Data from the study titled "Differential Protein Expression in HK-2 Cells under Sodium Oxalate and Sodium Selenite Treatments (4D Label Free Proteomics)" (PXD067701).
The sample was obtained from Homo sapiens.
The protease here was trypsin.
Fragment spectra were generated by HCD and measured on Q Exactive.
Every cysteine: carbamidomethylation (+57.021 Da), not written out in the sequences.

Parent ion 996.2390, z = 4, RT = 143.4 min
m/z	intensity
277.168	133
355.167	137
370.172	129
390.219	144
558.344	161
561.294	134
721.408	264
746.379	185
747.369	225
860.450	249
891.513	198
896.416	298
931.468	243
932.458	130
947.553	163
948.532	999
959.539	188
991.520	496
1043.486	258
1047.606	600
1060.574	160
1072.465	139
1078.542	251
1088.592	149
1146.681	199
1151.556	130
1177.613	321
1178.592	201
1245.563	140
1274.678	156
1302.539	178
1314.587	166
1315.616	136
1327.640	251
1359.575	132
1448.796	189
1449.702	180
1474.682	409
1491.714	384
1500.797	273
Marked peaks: 991.52 y7, 1491.71 y12, 931.47 b9, 1474.68 y12-NH3, 1245.56 y21-H2O²⁺
Best candidate: IGYNPDTVAFVPISGWNGDNMLEPSANMPWFKGWK(carb), very low; IGYNPDTVAFVPISGWNGDNMLEPSANMPWFK(carb)GWK, very low
Precursor neutral mass: 3980.927 Da